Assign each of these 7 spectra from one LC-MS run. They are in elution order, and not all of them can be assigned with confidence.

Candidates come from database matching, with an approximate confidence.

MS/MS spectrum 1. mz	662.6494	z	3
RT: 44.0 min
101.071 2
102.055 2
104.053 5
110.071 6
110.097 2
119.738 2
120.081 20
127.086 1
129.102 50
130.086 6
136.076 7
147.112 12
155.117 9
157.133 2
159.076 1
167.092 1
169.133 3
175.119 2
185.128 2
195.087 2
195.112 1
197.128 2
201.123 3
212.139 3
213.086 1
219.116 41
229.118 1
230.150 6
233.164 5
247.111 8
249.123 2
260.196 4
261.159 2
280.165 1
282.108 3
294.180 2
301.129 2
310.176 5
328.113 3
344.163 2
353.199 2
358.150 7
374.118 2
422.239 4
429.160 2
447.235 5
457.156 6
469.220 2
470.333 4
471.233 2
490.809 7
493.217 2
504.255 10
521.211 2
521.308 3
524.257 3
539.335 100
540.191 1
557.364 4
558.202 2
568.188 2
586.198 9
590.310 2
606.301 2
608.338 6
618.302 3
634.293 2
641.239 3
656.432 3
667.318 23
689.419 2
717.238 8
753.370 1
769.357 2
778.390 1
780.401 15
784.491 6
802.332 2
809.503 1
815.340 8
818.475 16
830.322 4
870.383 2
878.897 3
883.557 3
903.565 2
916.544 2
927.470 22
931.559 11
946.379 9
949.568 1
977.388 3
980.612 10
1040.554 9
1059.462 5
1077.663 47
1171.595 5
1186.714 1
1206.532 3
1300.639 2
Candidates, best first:
- TKPS[Formyl]DEEMLFIYGHYK [very likely]
Order not shown by the fragments: T1-K2, P3-E6
Ions assigned: 129.102 [y1-H2O+] | 667.318 [y5+] | 927.470 [y7+] | 120.081 [imm F] | 780.401 [y6+] | 147.112 [y1+] | 504.255 [y4+] | 1040.554 [y8+] | 586.198 [internal PS[Formyl]DEE] | 946.379 [b8+] | 815.340 [b7+] | 717.238 [internal PS[Formyl]DEEM] | 358.150 [internal YGH] | 136.076 [imm Y] | 230.150 [b2+] | 457.156 [internal PS[Formyl]DE] | 110.071 [imm H] | 130.086 [y1-NH3+] | 1059.462 [b9+] | 310.176 [y2+] | 447.235 [y3+] | 104.053 [imm M] | 1171.595 [y9+] | 328.113 [internal PS[Formyl]D] | 878.897 [y14++] | 212.139 [b2-H2O+] | 1206.532 [b10+] | 521.211 [internal YGHY] | 102.055 [imm E] | 471.233 [internal IYGH] | 1300.639 [y10+] | 870.383 [y14-NH3++] | 374.118 [internal DEE]

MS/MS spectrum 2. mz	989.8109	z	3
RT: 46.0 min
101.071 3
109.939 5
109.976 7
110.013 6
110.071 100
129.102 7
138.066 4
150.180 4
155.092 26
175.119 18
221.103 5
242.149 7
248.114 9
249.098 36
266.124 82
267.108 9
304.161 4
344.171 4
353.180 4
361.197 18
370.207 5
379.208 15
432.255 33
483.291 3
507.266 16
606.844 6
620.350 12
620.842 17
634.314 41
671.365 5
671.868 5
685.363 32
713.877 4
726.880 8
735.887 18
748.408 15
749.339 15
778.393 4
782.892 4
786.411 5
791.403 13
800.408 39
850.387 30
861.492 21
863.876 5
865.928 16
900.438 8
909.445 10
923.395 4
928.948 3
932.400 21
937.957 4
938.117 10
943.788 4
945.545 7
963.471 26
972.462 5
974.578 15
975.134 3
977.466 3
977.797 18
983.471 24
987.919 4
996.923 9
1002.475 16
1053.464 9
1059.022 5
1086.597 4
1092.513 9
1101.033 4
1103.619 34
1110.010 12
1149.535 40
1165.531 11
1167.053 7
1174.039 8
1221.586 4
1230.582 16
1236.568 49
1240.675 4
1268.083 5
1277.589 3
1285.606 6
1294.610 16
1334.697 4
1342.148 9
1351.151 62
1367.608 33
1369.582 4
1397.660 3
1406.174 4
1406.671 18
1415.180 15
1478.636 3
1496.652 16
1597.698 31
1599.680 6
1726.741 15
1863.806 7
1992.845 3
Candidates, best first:
- HQLQLQLLEHETEMSGELTDSDKER at M+1 [near certain]
Order not shown by the fragments: S21-D22
Ions assigned: 110.071 [imm H] | 266.124 [b2+] | 1351.151 [y23++] | 1236.568 [y11+] | 634.314 [y5+] | 1149.535 [y10+] | 800.408 [b13++] | 249.098 [b2-NH3+] | 1103.619 [b9+] | 432.255 [y3+] | 1367.608 [y12+] | 685.363 [b11++] | 1597.698 [y14+] | 850.387 [y7+] | 963.471 [y8+] | 983.471 [parent-H2O+++] | 861.492 [b7+] | 932.400 [y16++] | 1406.671 [y24-NH3++] | 361.197 [b3-H2O+] | 175.119 [y1+] | 735.887 [b12++] | 620.842 [b10++] | 507.266 [b4+] | 1294.610 [y22++] | 865.928 [b14++] | 1230.582 [y21++] | 1002.475 [b17++] | 1496.652 [y13+] | 748.408 [b6+] | 379.208 [b3+] | 974.578 [b8+] | 749.339 [y6+] | 1726.741 [y15+] | 1415.180 [y24++] | 791.403 [b13-H2O++] | 1110.010 [y19++] | 620.350 [b5+] | 1165.531 [y20-NH3++] | 909.445 [b15++] | 248.114 [b2-H2O+] | 1342.148 [y23-H2O++] | 996.923 [y17++] | 1053.464 [y18++] | 1092.513 [y9+] | 267.108 [internal EH] | 900.438 [b15-H2O++] | 1174.039 [y20++] | 726.880 [b12-H2O++] | 1167.053 [b20++] | 1863.806 [y16+] | 242.149 [internal QL] | 1285.606 [y22-H2O++] | 370.207 [internal QLQ] | 1059.022 [b18++] | 1268.083 [b22++] | 863.876 [y15++] | 1240.675 [b10+] | 304.161 [y2+] | 1406.174 [y24-H2O++] | 943.788 [y24+++] | 937.957 [b16++] | 987.919 [y17-H2O++] | 1101.033 [b19-NH3++] | 1086.597 [b9-NH3+] | 923.395 [y16-H2O++] | 1992.845 [y17+] | 101.071 [imm Q] | 928.948 [b16-H2O++] | 1478.636 [y13-H2O+] | 483.291 [internal QLQL]

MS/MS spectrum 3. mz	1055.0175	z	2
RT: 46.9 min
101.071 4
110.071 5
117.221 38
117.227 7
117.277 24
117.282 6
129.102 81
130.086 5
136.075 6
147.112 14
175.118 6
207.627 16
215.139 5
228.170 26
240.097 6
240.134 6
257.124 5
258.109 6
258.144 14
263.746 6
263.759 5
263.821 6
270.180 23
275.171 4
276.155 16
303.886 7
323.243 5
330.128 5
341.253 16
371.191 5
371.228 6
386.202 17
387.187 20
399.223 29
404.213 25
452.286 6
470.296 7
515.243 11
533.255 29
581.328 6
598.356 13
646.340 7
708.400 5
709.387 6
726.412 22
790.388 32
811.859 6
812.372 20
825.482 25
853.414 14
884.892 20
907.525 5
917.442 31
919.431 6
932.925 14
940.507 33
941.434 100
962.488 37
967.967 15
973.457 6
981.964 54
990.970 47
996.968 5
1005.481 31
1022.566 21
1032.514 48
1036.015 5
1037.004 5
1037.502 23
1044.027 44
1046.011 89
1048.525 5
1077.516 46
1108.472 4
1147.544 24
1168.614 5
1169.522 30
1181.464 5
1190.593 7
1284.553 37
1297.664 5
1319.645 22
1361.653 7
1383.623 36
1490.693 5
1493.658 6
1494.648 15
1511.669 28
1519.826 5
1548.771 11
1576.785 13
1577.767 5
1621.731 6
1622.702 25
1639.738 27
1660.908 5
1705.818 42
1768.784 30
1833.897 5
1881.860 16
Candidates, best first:
- VKLEQQVDDLEGSLEQEK + a sodium ion in place of a proton (+21.982 Da) (site open) [very likely]
Ions assigned: 941.434 [y16++] | 1046.011 [parent-H2O++] | 129.102 [y1-H2O+] | 981.964 [b17++] | 1032.514 [y9+] | 1077.516 [b9+] | 1705.818 [b15+] | 1284.553 [y11+] | 1383.623 [y12+] | 940.507 [b8+] | 790.388 [y7+] | 1005.481 [y17++] | 917.442 [b16++] | 1169.522 [y10+] | 1768.784 [y15+] | 533.255 [y4+] | 1511.669 [y13+] | 1639.738 [y14+] | 228.170 [b2+] | 825.482 [b7+] | 1622.702 [y14-NH3+] | 404.213 [y3+] | 726.412 [b6+] | 1319.645 [b11+] | 884.892 [y15++] | 387.187 [y3-NH3+] | 386.202 [y3-H2O+] | 341.253 [b3+] | 276.155 [y2+] | 1881.860 [y16+] | 1494.648 [y13-NH3+] | 147.112 [y1+] | 853.414 [b15++] | 258.144 [y2-H2O+] | 932.925 [y16-NH3++] | 1576.785 [b14+] | 598.356 [b5+] | 515.243 [y4-H2O+] | 470.296 [b4+] | 646.340 [y5+] | 1190.593 [b10+] | 1493.658 [y13-H2O+] | 452.286 [b4-H2O+] | 258.109 [internal EQ] | 919.431 [y8+] | 811.859 [y14-NH3++] | 581.328 [b5-NH3+] | 973.457 [b17-NH3++] | 371.228 [internal KLE] | 709.387 [b6-NH3+] | 1621.731 [y14-H2O+] | 240.097 [internal EQ-H2O] | 708.400 [b6-H2O+] | 323.243 [b3-H2O+] | 371.191 [internal LEQ] | 257.124 [internal QQ] | 130.086 [y1-NH3+] | 996.968 [y17-NH3++] | 101.071 [imm Q]

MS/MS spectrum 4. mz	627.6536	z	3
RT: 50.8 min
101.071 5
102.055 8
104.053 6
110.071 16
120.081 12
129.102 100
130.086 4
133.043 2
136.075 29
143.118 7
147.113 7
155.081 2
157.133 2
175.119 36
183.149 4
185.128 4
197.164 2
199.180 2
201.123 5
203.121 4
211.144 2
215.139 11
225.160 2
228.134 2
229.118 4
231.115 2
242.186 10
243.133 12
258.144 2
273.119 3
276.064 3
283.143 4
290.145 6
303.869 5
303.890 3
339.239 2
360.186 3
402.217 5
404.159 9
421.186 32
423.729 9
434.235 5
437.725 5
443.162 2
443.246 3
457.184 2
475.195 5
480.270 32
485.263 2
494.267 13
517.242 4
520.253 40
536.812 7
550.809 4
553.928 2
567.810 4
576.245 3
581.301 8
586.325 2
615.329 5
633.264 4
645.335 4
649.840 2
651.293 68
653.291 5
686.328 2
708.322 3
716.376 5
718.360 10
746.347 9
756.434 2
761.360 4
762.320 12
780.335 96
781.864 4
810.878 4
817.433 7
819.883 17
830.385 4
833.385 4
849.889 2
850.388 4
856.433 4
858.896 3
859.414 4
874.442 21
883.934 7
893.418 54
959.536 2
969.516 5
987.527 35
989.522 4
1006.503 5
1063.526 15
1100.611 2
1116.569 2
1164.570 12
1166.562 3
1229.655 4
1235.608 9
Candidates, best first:
- IKC[Carbamidomethyl]DKATGIIEMVMDR at M+1 [near certain]
Order not shown by the fragments: none
Ions assigned: 780.335 [y6+] | 651.293 [y5+] | 893.418 [y7+] | 520.253 [y4+] | 175.119 [y1+] | 987.527 [b9+] | 421.186 [y3+] | 874.442 [b8+] | 819.883 [y14++] | 1063.526 [y9+] | 494.267 [b9++] | 1164.570 [y10+] | 243.133 [internal IE] | 762.320 [y6-H2O+] | 215.139 [internal IE-CO] | 242.186 [b2+] | 1235.608 [y11+] | 404.159 [y3-NH3+] | 102.055 [imm E] | 883.934 [y15++] | 290.145 [y2+] | 104.053 [imm M] | 437.725 [b8++] | 716.376 [b6+] | 475.195 [internal C[Carbamidomethyl]DKA] | 1006.503 [y8+] | 402.217 [b3+] | 969.516 [b9-H2O+] | 615.329 [b11++] | 645.335 [b5+] | 550.809 [b10++] | 517.242 [b4+] | 203.121 [internal MV-CO] | 1229.655 [b11+] | 856.433 [b8-H2O+] | 810.878 [y14-H2O++] | 276.064 [internal C[Carbamidomethyl]D] | 273.119 [y2-NH3+] | 959.536 [a9+] | 225.160 [b2-NH3+] | 485.263 [b9-H2O++] | 133.043 [imm C(cam)] | 1100.611 [b10+] | 231.115 [internal MV]

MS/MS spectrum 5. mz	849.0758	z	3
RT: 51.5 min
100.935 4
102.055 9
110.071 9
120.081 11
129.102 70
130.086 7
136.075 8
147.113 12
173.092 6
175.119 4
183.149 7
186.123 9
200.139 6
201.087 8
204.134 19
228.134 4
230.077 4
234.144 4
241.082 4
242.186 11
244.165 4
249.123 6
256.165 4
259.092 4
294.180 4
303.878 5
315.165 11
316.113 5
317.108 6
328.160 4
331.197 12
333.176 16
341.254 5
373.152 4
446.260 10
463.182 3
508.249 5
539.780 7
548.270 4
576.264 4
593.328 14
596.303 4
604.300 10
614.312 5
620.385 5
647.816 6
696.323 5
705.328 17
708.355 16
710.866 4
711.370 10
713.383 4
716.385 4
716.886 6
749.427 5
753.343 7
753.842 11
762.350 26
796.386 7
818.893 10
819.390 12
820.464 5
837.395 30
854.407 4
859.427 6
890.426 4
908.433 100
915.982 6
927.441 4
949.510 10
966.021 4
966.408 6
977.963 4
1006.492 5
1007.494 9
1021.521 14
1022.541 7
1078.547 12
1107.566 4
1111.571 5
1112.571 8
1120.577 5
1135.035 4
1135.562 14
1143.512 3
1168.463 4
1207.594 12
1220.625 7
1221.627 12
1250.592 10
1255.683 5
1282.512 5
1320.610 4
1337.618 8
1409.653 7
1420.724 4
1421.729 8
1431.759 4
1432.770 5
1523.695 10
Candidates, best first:
- LKVAAHEAEEESDNIAEDFLEGK at M+1 [near certain]
Order not shown by the fragments: L1-K2, A4-H6
Ions assigned: 908.433 [y8+] | 129.102 [y1-H2O+] | 837.395 [y7+] | 762.350 [b14++] | 204.134 [y2+] | 705.328 [b13++] | 708.355 [y6+] | 333.176 [y3+] | 593.328 [y5+] | 1021.521 [y9+] | 1135.562 [y10+] | 147.113 [y1+] | 1078.547 [b10+] | 1207.594 [b11+] | 819.390 [y7-H2O+] | 120.081 [imm F] | 242.186 [b2+] | 753.842 [b14-NH3++] | 315.165 [y3-H2O+] | 949.510 [b9+] | 446.260 [y4+] | 604.300 [b11++] | 1523.695 [b14+] | 1250.592 [y11+] | 818.893 [b15++] | 110.071 [imm H] | 186.123 [y2-H2O+] | 102.055 [imm E] | 1337.618 [y12+] | 201.087 [internal EA] | 1409.653 [b13+] | 539.780 [b10++] | 130.086 [y1-NH3+] | 753.343 [b14-H2O++] | 317.108 [internal SDN] | 173.092 [internal EA-CO] | 647.816 [b12++] | 200.139 [internal NI-CO] | 696.323 [b13-H2O++] | 620.385 [b6+] | 820.464 [b8+] | 341.254 [b3+] | 749.427 [b7+] | 316.113 [internal AED] | 228.134 [internal NI] | 890.426 [y8-H2O+] | 230.077 [internal DN] | 259.092 [internal EE] | 854.407 [b16++] | 241.082 [internal EE-H2O] | 1143.512 [y21-NH3++] | 463.182 [internal AEDF]

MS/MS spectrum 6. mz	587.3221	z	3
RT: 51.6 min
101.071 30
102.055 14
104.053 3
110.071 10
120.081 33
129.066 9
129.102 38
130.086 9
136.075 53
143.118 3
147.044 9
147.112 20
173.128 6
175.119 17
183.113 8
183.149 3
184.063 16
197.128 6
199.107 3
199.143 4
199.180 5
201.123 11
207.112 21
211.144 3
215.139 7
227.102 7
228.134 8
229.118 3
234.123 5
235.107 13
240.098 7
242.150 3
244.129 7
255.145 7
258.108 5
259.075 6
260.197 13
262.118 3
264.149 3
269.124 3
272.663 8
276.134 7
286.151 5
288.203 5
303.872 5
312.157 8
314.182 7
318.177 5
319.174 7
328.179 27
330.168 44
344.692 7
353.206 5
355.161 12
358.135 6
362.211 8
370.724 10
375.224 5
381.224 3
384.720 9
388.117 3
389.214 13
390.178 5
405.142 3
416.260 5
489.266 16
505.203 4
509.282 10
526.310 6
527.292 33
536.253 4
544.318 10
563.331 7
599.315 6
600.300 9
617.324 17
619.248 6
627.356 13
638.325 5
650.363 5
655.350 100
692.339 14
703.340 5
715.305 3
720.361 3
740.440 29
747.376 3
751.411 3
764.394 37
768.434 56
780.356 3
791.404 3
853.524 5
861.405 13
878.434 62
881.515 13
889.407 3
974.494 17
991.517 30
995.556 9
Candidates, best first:
- ERLQQILNFQNDLK at M+1 [near certain]
Order not shown by the fragments: E1-R2, L3-Q4
Ions assigned: 655.350 [b5+] | 878.434 [y7+] | 768.434 [b6+] | 129.102 [y1-H2O+] | 764.394 [y6+] | 527.292 [b4+] | 120.081 [imm F] | 101.071 [imm Q] | 991.517 [y8+] | 740.440 [a6+] | 328.179 [b5++] | 147.112 [y1+] | 974.494 [y8-NH3+] | 617.324 [y5+] | 489.266 [y4+] | 102.055 [a1+] | 861.405 [y7-NH3+] | 627.356 [a5+] | 260.197 [y2+] | 881.515 [b7+] | 201.123 [internal DL-CO] | 509.282 [b4-H2O+] | 384.720 [b6++] | 995.556 [b8+] | 600.300 [y5-NH3+] | 130.086 [y1-NH3+] | 228.134 [internal LN] | 255.145 [b4-H2O++] | 319.174 [b5-H2O++] | 276.134 [internal FQ] | 358.135 [internal QND] | 526.310 [internal RLQQ] | 599.315 [y5-H2O+] | 286.151 [b2+] | 638.325 [b5-NH3+] | 234.123 [internal NF-CO] | 390.178 [internal NFQ] | 853.524 [a7+] | 375.224 [y3+] | 505.203 [internal FQND] | 264.149 [b4++] | 262.118 [internal NF] | 229.118 [internal DL] | 751.411 [b6-NH3+] | 269.124 [b2-NH3+] | 381.224 [b3-H2O+] | 242.150 [internal LQ]

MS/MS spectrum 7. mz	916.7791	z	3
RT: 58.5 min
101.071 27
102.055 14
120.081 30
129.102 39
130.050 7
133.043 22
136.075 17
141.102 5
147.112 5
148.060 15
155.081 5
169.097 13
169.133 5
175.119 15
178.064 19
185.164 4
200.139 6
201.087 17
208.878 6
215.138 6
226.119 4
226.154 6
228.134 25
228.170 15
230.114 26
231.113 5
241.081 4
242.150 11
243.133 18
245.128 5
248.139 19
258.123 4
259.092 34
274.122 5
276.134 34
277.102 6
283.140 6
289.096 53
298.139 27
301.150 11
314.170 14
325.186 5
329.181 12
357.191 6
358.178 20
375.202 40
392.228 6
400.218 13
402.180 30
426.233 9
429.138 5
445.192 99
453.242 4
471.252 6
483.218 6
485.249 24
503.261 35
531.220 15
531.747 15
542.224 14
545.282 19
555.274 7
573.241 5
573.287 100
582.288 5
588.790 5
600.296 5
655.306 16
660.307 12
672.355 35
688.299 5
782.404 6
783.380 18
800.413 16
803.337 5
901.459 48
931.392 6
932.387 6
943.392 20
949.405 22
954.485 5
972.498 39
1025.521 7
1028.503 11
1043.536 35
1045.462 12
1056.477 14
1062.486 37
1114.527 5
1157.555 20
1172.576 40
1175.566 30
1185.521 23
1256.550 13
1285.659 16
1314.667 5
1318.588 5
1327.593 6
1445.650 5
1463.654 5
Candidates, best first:
- QFVQW[Oxidation]DELLC[Carbamidomethyl]QLEAATQVKPAEE [likely]
Ions assigned: 573.287 [y5+] | 445.192 [y4+] | 289.096 [internal C[Carbamidomethyl]Q] | 901.459 [y8+] | 375.202 [b3+] | 1172.576 [y11+] | 972.498 [y9+] | 1062.486 [b8+] | 672.355 [y6+] | 503.261 [b4+] | 1043.536 [y10+] | 259.092 [y2-H2O+] | 276.134 [b2+] | 402.180 [internal LC[Carbamidomethyl]Q] | 1175.566 [b9+] | 120.081 [imm F] | 101.071 [a1+] | 298.139 [internal PAE] | 230.114 [internal TQ] | 228.134 [internal VQ] | 485.249 [b4-H2O+] | 949.405 [b7+] | 133.043 [imm C(cam)] | 1157.555 [b9-H2O+] | 358.178 [b3-NH3+] | 248.139 [a2+] | 783.380 [y7-NH3+] | 243.133 [internal EL] | 201.087 [internal EA] | 1285.659 [y12+] | 800.413 [y7+] | 148.060 [y1+] | 531.220 [internal C[Carbamidomethyl]QLE] | 228.170 [internal VK] | 102.055 [imm E] | 314.170 [internal LEA] | 400.218 [internal ATQV] | 169.097 [internal PA] | 329.181 [internal TQV] | 1045.462 [b8-NH3+] | 301.150 [internal ATQ] | 242.150 [internal QL] | 426.233 [internal KPAE] | 555.274 [y5-H2O+] | 130.050 [y1-H2O+] | 1025.521 [y10-H2O+] | 277.102 [y2+] | 932.387 [b7-H2O+ M+1] | 215.138 [internal EL-CO] | 200.139 [internal VQ-CO] | 283.140 [internal ATQ-H2O] | 782.404 [y7-H2O+] | 931.392 [b7-H2O+] | 226.154 [internal KP] | 357.191 [b3-H2O+] | 1114.527 [y19-H2O++] | 954.485 [y9-H2O+] | 803.337 [b6-NH3+] | 1445.650 [b11-H2O+] | 274.122 [internal LC[Carbamidomethyl]] | 1463.654 [b11+] | 141.102 [internal PA-CO] | 258.123 [b2-H2O+]

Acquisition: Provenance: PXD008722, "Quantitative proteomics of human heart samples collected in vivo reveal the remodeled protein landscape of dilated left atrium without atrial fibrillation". The sample was taken from Homo sapiens. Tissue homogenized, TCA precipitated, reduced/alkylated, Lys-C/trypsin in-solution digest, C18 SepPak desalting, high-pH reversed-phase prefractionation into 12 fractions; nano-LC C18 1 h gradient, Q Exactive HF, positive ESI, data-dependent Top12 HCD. The sample: material: right atrium biopsy; clinical group: mitral valve regurgitation; fraction: 3. Digestion was done with trypsin. MS/MS fragmentation: HCD.